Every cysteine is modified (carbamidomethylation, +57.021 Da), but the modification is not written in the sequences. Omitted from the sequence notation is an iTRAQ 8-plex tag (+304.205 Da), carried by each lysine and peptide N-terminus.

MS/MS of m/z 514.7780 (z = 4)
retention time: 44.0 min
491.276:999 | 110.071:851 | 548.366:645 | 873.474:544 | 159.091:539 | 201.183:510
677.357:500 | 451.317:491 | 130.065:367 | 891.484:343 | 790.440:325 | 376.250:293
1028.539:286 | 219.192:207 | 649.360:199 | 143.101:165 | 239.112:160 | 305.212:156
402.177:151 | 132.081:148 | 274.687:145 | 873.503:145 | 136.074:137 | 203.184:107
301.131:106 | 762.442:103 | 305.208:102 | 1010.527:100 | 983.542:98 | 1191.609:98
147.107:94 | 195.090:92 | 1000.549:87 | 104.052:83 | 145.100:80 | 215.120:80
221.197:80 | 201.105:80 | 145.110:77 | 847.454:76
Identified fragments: [(491.276, "b2+"), (110.071, "Imm-H"), (548.366, "y2+"), (873.474, "b5-H2O+"), (159.091, "Imm-W"), (677.357, "b3+"), (451.317, "y1+"), (891.484, "b5+"), (790.440, "b4+"), (376.250, "b1+"), (1028.539, "b6+"), (649.360, "a3+"), (239.112, "int. TH"), (305.212, "intact tag"), (402.177, "int. THY"), (274.687, "y2++"), (136.074, "Imm-Y"), (301.131, "int. HY"), (762.442, "a4+"), (1010.527, "b6-H2O+"), (1191.609, "b7+"), (1000.549, "a6+"), (104.052, "Imm-M")]
Sequence: ADWLTHYWMPK 99%
Formula: C84[13C]14H142N22[15N]2O22S; Calculated monoisotopic mass: 2055.0862 Da; Explained intensity: 75%; Bond coverage: 9 of 10; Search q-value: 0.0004; Protein: Asparagine synthetase [glutamine-hydrolyzing] (Asns, Q61024); Organism: Mus musculus

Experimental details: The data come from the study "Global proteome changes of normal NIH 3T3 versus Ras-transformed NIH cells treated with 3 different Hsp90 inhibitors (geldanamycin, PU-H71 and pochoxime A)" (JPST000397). Taxonomy: Mus musculus. Experimental condition: material: cultured fibroblast cells; time: 24 h treatment; medium: DMEM with 10% fetal bovine serum; mixed in run: normal NIH-3T3 and Ras-transformed NIH-3T3 cells treated with vehicle (DMSO), geldanamycin, PU-H71 or pochoxime A. Protease: trypsin. Run on TripleTOF 5600.